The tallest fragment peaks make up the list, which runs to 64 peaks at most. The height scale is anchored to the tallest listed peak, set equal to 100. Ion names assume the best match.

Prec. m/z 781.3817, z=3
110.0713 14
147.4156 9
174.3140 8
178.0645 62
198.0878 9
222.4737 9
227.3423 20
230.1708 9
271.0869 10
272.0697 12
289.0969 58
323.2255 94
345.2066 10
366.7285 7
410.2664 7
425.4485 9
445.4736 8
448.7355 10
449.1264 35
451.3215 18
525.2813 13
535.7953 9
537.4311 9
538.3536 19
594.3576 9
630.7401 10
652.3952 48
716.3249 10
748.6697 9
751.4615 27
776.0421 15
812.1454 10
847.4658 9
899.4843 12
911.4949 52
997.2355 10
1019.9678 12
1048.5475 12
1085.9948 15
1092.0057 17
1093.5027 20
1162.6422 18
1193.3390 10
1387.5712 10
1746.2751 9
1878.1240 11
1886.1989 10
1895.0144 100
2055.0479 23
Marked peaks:
451.3215,y1+
538.3536,y2+
652.3952,y3+
751.4615,y4+
911.4949,y5+
1048.5475,y6+
716.3249,b10++
110.0713,immonium H
Proposed peptide: (+304.21)-C(+57.02)QC(+57.02)PSASAQHC(+57.02)VNSK(+304.21)
Estimated probability: 0.90
Molecular formula: C82[13C]14H158N26[15N]4O31S3; Error: +0.4 ppm; Explained intensity: 21%; From protein: Integrin beta (Itgb8, A0ABK0L719); Location: 582-596; Taxon: Rattus norvegicus; Residues whose order the peaks leave open: C1-Q9

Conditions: The sample is from Rattus norvegicus. Recorded for this sample: material: hippocampus; time: young adult (8 weeks old at start); tmt mix: ethanol gavage and water gavage rats; fraction: 1. enzyme=trypsin. The instrument used was Q Exactive HF.